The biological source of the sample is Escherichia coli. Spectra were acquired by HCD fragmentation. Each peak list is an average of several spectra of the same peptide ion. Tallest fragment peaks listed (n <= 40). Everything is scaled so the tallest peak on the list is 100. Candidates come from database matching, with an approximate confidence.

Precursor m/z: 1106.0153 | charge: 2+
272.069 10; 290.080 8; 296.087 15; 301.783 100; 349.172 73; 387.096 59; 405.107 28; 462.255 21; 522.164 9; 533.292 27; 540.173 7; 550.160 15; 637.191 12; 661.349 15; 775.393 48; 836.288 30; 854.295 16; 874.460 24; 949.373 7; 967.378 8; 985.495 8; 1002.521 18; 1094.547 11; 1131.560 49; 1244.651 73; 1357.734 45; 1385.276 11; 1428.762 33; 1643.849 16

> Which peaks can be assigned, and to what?
y3 at 349.172, y4 at 462.255, y5 at 533.292, y6 at 661.349, y7 at 775.393, y8 at 874.460, y9 at 1002.521, y10 at 1131.560, y11 at 1244.651, y12 at 1357.734, y13 at 1428.762, y15 at 1643.849, b2 at 290.080, b3 at 405.107, b7 at 854.295, b8 at 967.378, y9-NH3 at 985.495, b2-H2O at 272.069, b3-H2O at 387.096, b4-H2O at 550.160, b5-H2O at 637.191, b7-H2O at 836.288, b8-H2O at 949.373

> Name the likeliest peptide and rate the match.
EC(+57.02)DYSQALLEQVNQAISDK
Probability correct: 0.99

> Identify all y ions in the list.
y3, y4, y5, y6, y7, y8, y9, y10, y11, y12, y13 and y15.

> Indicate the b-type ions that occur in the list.
b2, b3, b7 and b8.